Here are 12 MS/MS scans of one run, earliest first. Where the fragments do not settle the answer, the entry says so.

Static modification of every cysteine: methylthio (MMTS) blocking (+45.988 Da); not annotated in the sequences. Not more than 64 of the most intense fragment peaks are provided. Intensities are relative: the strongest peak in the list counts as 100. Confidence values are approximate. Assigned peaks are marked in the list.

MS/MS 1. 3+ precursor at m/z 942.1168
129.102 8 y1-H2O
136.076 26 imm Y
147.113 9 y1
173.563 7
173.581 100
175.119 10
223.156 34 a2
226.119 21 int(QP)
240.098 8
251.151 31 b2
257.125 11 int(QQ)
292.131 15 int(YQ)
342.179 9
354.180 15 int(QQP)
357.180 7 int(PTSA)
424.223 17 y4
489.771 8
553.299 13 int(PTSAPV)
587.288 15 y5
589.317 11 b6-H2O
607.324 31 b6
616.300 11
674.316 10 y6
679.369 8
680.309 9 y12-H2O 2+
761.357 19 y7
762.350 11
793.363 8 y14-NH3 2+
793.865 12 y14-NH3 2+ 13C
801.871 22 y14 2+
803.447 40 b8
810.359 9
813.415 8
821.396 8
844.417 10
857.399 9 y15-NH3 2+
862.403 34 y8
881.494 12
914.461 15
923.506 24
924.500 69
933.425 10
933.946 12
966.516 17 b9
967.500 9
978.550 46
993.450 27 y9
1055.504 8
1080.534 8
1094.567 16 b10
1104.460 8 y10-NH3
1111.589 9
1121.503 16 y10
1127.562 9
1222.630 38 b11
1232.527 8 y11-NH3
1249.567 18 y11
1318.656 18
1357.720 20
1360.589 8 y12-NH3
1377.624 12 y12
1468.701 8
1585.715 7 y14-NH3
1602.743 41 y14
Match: HIPTSAPVYQQPQQQQMTSSYGGYK
How sure: 0.99

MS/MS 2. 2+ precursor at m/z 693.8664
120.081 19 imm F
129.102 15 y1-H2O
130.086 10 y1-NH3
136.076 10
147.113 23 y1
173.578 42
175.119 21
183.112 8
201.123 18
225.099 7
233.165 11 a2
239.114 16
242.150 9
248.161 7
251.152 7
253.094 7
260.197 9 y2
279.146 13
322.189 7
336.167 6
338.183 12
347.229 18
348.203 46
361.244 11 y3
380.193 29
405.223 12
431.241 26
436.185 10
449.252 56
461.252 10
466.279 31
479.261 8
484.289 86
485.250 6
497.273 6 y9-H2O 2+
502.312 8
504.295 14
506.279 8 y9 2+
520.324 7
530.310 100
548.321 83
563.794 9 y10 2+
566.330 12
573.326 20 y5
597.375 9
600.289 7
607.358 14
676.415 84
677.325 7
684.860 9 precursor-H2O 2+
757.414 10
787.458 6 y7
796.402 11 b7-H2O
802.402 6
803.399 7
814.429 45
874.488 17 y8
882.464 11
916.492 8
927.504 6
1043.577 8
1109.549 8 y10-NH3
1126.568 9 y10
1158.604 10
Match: FLDHSTLPDTLK
How sure: 0.99

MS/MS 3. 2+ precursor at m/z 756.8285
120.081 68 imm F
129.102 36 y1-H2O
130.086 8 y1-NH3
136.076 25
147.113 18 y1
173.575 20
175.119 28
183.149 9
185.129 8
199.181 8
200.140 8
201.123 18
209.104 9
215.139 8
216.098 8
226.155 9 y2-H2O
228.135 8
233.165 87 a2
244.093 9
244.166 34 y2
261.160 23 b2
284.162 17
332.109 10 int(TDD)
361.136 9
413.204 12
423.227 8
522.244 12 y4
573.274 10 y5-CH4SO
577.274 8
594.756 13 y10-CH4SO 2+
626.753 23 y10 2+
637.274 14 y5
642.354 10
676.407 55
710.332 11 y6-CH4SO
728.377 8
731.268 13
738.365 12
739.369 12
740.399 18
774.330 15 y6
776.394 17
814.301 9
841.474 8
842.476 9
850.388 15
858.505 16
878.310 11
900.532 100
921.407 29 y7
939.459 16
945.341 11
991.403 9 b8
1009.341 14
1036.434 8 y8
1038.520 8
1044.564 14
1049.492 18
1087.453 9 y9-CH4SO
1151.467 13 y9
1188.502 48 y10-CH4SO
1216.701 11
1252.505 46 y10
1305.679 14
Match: FITDDFHDM(ox)MPK
How sure: 0.55
Lower-ranked matches: FITDDFHDMM(ox)PK (prob. 0.45)
Localization is not certain.

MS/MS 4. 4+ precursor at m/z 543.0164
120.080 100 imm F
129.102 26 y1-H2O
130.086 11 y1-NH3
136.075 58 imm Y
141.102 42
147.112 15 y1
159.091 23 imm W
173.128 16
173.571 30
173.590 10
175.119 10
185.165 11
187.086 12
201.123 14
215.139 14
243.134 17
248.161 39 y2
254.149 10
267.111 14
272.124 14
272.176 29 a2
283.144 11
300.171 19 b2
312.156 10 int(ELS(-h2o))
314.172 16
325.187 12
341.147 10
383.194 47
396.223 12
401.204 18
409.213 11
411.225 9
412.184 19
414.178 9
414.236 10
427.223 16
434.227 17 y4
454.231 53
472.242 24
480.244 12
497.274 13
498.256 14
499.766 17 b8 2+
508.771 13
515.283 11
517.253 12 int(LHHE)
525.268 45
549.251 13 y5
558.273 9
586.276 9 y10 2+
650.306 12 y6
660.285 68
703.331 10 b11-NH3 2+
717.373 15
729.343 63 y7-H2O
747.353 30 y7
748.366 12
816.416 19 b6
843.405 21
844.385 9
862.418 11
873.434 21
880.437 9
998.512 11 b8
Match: LWLHHELS(-h2o)YFNPTDGETK
How sure: 0.75
Lower-ranked matches: LWLHHELSYFNPT(-h2o)DGETK (prob. 0.05)
Localization is not certain.

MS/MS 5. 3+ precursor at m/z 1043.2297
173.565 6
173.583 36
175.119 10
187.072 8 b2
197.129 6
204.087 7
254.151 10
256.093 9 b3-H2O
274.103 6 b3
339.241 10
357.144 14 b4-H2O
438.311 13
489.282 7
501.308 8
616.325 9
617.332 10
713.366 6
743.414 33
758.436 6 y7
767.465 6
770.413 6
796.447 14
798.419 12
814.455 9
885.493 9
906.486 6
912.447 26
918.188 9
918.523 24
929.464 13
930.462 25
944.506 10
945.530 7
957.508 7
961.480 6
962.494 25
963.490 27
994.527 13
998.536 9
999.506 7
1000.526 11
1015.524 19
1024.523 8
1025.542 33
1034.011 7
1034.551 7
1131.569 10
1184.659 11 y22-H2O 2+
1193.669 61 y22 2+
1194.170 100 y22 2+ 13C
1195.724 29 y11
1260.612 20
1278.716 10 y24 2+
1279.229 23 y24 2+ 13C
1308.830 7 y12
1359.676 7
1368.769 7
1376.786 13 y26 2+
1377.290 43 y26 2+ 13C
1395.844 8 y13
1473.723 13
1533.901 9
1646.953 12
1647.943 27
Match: DASTPVGLPGHSQSFLHSLPALRPSQVTVK isolated at M+1
How sure: 0.90

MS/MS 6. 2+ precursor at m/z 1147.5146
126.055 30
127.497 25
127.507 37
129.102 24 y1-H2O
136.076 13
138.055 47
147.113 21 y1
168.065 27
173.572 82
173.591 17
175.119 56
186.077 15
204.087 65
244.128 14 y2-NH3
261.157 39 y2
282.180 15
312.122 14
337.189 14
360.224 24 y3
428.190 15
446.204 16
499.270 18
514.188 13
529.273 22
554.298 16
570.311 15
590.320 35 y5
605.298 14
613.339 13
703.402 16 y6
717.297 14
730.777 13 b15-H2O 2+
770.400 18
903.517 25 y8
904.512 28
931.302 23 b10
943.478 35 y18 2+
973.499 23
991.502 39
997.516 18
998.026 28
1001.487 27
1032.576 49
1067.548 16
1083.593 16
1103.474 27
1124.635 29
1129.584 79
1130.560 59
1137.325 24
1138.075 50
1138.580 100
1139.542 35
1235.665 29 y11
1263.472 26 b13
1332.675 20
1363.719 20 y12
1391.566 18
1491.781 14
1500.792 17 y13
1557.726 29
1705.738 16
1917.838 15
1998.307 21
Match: CSGN(deam)GGGDVHQGFQSLLTEVNK
How sure: 0.90

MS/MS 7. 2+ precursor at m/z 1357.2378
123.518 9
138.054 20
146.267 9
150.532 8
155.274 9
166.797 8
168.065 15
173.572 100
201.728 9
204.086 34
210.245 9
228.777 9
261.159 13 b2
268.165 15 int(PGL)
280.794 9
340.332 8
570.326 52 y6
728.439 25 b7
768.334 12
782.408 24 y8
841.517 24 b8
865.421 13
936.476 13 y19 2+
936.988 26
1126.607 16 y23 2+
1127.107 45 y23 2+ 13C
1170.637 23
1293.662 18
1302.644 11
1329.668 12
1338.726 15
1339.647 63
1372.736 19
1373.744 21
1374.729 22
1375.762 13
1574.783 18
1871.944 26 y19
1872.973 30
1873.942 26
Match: LFISPGLLPEAPTQSGPPKPDPAGTPK isolated at M+1
How sure: 0.60

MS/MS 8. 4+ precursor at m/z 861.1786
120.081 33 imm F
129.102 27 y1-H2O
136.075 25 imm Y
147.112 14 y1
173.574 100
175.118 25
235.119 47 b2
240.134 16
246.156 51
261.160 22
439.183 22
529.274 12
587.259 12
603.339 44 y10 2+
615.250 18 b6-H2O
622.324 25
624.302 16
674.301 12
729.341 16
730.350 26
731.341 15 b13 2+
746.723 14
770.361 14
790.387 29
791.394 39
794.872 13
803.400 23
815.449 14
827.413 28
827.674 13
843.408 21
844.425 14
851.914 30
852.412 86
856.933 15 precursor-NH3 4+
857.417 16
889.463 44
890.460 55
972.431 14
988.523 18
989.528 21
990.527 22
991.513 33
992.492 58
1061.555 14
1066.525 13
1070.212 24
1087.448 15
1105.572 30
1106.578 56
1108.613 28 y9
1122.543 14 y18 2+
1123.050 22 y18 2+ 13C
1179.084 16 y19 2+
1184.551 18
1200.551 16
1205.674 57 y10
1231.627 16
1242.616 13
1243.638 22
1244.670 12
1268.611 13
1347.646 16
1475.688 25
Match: HPPEN(deam)GKPNILNCYVTQFHPPHIEIQMLK
How sure: 0.75
Lower-ranked matches: HPPENGKPN(deam)ILNCYVTQFHPPHIEIQMLK (prob. 0.15)

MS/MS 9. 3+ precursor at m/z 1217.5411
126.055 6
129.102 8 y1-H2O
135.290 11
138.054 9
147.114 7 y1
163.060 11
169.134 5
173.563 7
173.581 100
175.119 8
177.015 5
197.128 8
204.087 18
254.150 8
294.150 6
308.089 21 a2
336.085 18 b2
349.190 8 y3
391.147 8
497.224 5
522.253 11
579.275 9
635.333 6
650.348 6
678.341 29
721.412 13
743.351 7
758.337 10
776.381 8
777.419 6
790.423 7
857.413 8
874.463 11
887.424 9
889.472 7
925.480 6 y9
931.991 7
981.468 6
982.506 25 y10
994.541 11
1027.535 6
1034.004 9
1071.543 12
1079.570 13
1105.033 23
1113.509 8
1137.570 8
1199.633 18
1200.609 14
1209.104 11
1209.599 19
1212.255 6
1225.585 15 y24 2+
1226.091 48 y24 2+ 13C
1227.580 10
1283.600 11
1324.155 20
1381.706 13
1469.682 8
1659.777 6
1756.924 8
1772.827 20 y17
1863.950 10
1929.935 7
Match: CWSSDTYNPVPGVMHGVPSSNNYQGGFGTTLMAK isolated at M+2
How sure: 0.55

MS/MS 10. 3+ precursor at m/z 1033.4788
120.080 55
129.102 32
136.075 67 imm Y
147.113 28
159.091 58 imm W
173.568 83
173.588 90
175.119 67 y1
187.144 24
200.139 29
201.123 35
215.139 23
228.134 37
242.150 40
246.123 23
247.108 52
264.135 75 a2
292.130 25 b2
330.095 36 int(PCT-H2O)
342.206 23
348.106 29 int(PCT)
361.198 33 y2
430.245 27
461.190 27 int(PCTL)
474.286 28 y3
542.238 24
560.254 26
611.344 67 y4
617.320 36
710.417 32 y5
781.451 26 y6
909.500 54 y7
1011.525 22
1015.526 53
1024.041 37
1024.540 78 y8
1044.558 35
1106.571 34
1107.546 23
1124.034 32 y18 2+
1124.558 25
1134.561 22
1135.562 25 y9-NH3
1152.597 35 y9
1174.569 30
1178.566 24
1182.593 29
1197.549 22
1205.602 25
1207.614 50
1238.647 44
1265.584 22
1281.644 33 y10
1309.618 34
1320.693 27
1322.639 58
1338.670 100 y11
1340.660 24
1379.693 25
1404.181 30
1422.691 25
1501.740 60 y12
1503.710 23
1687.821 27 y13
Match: QYPCTLVGTWNTWYGEQDQAVHLWR isolated at M+1
How sure: 0.99

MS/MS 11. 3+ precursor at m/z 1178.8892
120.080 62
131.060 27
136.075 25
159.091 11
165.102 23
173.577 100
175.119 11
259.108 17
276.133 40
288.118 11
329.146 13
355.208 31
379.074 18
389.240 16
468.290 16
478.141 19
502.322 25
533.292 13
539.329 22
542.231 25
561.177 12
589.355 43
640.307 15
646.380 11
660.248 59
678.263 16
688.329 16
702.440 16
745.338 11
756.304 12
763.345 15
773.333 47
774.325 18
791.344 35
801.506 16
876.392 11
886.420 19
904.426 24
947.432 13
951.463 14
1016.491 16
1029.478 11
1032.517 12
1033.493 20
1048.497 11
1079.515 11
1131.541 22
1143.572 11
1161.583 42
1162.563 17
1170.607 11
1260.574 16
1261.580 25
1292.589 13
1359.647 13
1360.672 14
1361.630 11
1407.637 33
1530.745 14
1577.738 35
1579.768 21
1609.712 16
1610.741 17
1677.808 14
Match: unassigned

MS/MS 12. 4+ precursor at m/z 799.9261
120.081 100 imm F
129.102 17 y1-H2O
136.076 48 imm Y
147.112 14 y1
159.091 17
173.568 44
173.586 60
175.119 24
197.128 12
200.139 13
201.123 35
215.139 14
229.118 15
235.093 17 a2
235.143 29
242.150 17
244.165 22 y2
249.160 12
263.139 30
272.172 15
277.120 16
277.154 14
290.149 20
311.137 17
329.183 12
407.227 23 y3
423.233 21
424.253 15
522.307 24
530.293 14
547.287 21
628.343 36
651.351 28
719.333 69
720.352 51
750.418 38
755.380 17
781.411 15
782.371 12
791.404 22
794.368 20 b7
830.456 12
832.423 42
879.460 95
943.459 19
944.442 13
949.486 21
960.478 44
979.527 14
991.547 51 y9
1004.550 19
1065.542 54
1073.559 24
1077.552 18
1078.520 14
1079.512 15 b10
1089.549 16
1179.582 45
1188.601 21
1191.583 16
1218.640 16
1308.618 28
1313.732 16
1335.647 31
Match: ICLAEAFLTADTILNTLQNISEGLVVYPK isolated at M+1
How sure: 0.55

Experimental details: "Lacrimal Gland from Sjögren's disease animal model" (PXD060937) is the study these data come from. Sampled organism(s): Mus musculus. Sample details: material: lacrimal gland; strain: NOR/LtJ (NOD-derived); health: Sjögren's disease model (dry eye); time: 38 weeks of age; extract: urea lysate, S-Trap tryptic digest. Proteins were proteolysed with trypsin. The mass spectrometer used was Orbitrap Fusion ETD, with HCD as the fragmentation method.